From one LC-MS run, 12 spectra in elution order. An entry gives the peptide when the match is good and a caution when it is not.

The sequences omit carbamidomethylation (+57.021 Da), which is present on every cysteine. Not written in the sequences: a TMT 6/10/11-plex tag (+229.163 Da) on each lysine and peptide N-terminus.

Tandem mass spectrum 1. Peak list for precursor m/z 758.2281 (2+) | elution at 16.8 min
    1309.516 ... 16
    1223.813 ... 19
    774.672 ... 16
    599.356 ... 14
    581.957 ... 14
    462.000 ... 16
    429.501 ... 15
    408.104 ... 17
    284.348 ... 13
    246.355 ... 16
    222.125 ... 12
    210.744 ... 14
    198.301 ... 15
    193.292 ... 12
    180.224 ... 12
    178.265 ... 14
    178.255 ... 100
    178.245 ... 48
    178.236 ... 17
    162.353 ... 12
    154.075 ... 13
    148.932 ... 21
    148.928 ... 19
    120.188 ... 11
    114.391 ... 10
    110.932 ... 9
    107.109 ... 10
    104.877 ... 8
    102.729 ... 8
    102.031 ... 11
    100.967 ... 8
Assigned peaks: none
Ranked matches: unidentified

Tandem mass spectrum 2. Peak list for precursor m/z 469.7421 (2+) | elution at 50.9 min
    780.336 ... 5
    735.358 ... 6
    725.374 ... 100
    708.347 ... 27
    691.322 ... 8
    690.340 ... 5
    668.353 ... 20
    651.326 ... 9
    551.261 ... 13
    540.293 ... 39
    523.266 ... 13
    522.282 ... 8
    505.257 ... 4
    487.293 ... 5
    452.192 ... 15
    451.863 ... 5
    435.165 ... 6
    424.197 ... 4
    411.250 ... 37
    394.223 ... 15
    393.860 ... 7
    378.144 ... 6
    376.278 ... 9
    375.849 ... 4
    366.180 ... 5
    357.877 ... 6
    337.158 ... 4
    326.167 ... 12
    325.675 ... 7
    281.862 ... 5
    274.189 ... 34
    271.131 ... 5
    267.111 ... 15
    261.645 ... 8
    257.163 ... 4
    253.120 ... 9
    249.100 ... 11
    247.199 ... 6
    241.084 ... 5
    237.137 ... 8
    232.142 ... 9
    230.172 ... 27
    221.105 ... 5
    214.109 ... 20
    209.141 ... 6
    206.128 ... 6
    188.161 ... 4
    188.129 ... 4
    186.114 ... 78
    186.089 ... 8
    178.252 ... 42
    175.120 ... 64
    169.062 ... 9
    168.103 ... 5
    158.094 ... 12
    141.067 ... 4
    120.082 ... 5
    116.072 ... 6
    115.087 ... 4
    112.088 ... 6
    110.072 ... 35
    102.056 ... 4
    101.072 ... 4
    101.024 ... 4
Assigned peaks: none
Ranked matches: none found

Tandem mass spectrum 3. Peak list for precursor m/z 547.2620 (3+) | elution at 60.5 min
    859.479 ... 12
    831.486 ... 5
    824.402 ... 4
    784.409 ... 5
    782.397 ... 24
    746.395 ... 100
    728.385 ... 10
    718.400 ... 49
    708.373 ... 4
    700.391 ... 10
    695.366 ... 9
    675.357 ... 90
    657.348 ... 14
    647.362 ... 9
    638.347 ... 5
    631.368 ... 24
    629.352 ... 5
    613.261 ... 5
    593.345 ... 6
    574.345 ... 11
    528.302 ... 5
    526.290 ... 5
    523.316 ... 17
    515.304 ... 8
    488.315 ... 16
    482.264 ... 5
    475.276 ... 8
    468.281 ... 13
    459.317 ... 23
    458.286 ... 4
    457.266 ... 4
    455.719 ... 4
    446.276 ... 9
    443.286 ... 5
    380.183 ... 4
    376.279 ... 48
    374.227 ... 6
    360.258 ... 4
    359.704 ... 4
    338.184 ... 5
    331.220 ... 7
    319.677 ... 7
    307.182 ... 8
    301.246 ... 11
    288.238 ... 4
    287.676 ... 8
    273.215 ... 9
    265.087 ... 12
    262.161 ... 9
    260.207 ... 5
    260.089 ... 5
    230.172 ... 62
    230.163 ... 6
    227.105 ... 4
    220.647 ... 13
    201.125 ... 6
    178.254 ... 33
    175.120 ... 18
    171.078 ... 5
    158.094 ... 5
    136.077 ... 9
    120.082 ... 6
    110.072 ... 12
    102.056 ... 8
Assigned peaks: 175.120 [y1 +R]; 446.276 [y4 +SAI]; 593.345 [y5 +F]; 708.373 [y6 +D]; 331.220 [b1 +T]; 468.281 [b2 +H]; 158.094 [y1-NH3]; 638.347 [b4-CH4SO]; 110.072 [imm. H]; 120.082 [imm. F]; 230.172 [intact tag]
Ranked matches:
1. THM(ox)SDDDFSAIR (confidence 0.80)

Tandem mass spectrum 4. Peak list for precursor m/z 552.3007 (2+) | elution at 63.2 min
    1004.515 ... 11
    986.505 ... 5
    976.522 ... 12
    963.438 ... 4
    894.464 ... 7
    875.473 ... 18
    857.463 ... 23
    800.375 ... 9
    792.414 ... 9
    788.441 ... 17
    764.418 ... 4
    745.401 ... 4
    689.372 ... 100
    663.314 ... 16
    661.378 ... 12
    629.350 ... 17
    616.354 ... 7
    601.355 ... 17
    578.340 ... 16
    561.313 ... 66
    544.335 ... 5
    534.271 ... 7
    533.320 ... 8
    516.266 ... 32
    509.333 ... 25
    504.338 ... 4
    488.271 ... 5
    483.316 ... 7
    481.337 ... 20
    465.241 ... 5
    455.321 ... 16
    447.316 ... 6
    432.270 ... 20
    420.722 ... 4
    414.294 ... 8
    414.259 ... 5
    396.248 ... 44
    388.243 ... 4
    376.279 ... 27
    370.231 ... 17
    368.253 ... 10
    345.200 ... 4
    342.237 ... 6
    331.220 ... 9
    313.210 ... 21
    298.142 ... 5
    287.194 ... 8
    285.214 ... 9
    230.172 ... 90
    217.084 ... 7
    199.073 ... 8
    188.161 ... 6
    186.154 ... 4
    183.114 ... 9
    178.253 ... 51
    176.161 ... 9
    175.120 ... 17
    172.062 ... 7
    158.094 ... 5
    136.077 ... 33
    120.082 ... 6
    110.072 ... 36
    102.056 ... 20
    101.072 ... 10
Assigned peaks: none
Ranked matches: unknown

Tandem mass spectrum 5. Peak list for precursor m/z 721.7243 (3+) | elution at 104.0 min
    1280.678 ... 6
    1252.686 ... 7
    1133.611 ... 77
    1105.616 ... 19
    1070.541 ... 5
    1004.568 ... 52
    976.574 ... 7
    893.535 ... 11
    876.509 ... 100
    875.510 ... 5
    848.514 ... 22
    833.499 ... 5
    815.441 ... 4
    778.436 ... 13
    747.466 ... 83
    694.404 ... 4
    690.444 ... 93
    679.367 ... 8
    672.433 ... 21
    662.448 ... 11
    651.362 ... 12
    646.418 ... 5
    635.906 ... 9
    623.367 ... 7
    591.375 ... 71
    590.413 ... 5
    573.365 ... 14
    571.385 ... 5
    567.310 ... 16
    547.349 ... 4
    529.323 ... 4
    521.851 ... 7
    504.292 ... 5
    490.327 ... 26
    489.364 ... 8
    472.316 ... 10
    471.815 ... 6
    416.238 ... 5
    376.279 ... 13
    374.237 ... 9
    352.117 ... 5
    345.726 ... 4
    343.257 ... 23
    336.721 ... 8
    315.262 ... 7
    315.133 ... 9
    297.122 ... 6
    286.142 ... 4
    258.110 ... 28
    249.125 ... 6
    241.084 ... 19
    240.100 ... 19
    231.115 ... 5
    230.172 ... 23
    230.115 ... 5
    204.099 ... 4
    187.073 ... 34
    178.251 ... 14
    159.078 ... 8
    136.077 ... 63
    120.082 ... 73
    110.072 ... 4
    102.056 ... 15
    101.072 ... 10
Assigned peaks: 376.279 [y1 +K]; 489.364 [y2 +L]; 590.413 [y3 +T]; 833.499 [y5 +NE]; 679.367 [b4]; 778.436 [b5 +V]; 1070.541 [b7 +YE]; 102.056 [imm. E]; 120.082 [imm. F]; 136.077 [imm. Y]; 230.172 [intact tag]
Ranked matches:
1. NTFSVYEM(ox)INETLK (confidence 0.75)

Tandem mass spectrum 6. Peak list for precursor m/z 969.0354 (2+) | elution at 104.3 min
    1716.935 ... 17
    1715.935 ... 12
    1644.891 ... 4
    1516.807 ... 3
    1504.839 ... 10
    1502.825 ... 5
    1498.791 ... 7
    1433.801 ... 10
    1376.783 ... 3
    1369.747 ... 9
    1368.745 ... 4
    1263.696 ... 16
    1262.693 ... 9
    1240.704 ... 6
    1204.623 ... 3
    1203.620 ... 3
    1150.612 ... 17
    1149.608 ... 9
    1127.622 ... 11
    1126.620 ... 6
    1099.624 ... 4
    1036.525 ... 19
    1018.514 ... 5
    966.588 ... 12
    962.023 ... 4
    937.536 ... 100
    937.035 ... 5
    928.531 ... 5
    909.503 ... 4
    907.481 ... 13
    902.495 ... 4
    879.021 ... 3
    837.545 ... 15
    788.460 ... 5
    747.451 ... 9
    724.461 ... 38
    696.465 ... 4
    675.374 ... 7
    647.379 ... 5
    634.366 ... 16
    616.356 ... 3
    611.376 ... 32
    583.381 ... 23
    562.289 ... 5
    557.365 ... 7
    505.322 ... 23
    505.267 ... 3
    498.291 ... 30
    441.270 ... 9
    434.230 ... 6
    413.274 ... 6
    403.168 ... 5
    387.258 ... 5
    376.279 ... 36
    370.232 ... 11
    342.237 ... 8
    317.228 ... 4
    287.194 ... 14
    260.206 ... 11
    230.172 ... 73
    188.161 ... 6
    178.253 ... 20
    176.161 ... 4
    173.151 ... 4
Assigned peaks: none
Ranked matches: unknown

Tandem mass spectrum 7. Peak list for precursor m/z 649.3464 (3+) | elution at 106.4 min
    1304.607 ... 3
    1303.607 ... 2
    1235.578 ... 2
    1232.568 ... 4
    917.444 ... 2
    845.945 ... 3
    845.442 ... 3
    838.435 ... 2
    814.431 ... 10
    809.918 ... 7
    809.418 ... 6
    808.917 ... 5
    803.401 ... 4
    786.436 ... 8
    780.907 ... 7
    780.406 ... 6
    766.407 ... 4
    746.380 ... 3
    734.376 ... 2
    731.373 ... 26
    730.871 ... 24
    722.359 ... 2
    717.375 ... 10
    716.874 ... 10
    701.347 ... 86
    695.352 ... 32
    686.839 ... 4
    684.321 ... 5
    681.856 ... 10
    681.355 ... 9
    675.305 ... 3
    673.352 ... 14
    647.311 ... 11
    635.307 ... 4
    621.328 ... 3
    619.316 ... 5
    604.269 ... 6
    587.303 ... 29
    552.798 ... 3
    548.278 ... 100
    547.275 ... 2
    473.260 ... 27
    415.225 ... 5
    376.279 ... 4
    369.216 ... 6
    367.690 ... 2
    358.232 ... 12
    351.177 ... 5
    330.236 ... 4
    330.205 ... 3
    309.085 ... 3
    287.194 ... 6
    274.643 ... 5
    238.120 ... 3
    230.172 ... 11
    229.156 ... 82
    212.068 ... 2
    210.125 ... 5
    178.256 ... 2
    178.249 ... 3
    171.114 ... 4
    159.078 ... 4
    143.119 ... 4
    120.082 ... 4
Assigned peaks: none
Ranked matches: no peptide assigned

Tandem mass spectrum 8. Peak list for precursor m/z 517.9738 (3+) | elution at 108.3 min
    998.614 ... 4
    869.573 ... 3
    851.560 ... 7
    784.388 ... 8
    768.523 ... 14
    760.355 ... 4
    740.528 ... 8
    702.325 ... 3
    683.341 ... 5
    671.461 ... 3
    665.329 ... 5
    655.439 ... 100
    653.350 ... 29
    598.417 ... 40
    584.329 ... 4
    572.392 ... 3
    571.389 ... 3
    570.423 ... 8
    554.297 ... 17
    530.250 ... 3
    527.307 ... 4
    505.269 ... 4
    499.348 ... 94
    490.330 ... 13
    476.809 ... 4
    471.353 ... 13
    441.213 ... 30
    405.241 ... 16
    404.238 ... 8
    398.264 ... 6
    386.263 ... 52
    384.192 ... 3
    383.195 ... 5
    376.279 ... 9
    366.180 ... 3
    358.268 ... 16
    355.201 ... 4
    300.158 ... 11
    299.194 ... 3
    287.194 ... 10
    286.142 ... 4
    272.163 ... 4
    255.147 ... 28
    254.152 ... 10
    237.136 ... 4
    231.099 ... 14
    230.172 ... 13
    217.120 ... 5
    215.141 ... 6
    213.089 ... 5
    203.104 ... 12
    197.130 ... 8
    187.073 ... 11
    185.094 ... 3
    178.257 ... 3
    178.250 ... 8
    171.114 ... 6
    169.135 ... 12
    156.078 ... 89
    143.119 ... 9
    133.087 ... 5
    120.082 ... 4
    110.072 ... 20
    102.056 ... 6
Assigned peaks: none
Ranked matches: unassigned

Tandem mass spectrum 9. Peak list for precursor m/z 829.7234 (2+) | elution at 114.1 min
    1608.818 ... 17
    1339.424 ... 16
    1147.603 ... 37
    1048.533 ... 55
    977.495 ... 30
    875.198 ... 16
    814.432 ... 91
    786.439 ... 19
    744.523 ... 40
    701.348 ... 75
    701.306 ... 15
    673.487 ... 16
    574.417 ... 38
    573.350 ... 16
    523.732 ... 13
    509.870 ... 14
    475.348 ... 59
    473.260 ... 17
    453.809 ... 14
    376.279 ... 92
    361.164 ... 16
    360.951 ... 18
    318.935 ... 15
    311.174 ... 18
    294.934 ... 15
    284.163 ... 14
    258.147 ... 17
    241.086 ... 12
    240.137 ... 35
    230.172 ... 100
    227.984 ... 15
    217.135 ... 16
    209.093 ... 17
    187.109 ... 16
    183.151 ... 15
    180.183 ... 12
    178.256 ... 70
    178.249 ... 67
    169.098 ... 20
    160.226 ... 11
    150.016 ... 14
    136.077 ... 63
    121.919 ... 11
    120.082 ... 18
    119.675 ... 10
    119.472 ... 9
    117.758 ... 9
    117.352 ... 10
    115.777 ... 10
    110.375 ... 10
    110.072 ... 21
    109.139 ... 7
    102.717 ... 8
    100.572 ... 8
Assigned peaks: none
Ranked matches: no confident match

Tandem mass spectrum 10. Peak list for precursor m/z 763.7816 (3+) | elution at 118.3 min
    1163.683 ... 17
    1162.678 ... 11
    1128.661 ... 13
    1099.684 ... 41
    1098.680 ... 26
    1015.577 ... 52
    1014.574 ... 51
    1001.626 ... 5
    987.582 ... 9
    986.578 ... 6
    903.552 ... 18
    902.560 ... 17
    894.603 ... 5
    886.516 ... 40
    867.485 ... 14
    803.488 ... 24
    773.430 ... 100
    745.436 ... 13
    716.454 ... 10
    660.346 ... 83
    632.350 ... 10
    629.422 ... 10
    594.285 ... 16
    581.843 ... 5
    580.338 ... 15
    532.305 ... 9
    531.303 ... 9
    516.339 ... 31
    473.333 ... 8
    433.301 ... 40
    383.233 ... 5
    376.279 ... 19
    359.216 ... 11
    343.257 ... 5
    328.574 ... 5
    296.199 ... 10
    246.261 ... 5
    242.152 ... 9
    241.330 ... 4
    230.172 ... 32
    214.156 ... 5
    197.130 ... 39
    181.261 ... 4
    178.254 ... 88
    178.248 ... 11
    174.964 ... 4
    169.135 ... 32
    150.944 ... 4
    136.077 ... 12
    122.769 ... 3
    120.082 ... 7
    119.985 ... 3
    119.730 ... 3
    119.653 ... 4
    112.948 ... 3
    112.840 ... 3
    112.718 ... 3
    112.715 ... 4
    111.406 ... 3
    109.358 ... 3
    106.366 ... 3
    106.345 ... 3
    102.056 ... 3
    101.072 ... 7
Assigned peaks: 376.279 [y1 +K]; 433.301 [y2 +G]; 580.338 [y3 +M(ox)]; 867.485 [y6 +SSL]; 1162.678 [y9 +PVV]; 581.843 [y9 2+]; 359.216 [b1 +E]; 531.303 [b3 +TA]; 660.346 [b4 +E]; 773.430 [b5 +L]; 886.516 [b6 +L]; 1014.574 [b7 +Q]; 516.339 [y3-CH4SO]; 629.422 [y4-CH4SO]; 716.454 [y5-CH4SO]; 803.488 [y6-CH4SO]; 902.560 [y7-CH4SO]; 1001.626 [y8-CH4SO]; 1098.680 [y9-CH4SO]; 632.350 [a4]; 745.436 [a5]; 986.578 [a7]; 296.199 [internal PVV]; 383.233 [internal PVVS]; 101.072 [imm. Q]; 102.056 [imm. E]; 230.172 [intact tag]; 1015.577 [b7 isotope]
Ranked matches:
1. ETAELLQIPVVSSLM(ox)GK (confidence 0.98)
Molecular formula: C96[13C]8H179N21[15N]2O31S; Matched intensity: 62%; Backbone bonds with an ion: 11 of 16

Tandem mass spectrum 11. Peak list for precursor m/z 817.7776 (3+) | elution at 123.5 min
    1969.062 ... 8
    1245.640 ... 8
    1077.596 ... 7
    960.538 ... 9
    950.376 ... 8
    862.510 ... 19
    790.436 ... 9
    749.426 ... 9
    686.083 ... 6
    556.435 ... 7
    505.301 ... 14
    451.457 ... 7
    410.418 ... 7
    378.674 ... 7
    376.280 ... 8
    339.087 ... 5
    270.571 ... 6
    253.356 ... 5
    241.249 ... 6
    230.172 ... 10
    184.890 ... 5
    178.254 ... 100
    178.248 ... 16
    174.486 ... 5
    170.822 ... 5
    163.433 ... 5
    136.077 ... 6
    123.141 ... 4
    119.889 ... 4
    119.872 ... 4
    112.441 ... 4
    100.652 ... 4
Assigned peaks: none
Ranked matches: unassigned

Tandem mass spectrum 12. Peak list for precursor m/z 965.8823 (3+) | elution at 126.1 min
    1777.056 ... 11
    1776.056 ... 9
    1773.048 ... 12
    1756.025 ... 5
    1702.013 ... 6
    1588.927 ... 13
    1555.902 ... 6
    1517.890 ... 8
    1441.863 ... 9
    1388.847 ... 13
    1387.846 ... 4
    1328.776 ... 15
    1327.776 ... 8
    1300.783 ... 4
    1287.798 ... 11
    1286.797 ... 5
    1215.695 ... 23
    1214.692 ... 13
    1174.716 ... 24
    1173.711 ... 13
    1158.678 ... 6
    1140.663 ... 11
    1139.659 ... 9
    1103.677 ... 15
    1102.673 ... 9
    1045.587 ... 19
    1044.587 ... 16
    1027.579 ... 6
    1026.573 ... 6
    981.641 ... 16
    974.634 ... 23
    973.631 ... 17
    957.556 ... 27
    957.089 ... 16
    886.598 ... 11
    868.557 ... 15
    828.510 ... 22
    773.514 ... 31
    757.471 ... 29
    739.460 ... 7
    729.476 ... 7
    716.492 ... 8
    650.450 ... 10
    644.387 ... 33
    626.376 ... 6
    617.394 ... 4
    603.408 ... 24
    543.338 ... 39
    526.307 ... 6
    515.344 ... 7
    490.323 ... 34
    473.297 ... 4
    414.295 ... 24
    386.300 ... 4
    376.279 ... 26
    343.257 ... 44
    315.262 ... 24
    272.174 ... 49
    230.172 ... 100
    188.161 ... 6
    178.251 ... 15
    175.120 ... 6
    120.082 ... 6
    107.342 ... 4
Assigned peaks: 175.120 [y1 +R]; 272.174 [y2 +P]; 343.257 [b1 +L]; 650.450 [b4 +PPL]; 868.557 [b6 +FA]; 981.641 [b7 +I]; 315.262 [a1]; 120.082 [imm. F]; 230.172 [intact tag]
Ranked matches:
1. LPPLFAIPTTAGTGSEATLAAVISDPR (confidence 0.60)
Probable co-eluting peptide: LAETLAESLGLLNK (2+), giving 376.279 [y1]; 414.295 [b2]; 490.323 [y2]; 543.338 [b3]; 603.408 [y3]; 644.387 [b4]; 716.492 [y4]; 757.471 [b5]; 773.514 [y5]; 828.510 [b6]; 886.598 [y6]; 957.556 [b7]; 973.631 [y7]; 1044.587 [b8]; 1102.673 [y8]; 1173.711 [y9]; 1214.692 [b10]; 1286.797 [y10]; 1327.776 [b11]; 1387.846 [y11]

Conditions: Sampled organism(s): Desulfitobacterium hafniense DCB-2. Cleaved with trypsin. Instrument = Orbitrap Fusion Lumos; fragmentation = HCD.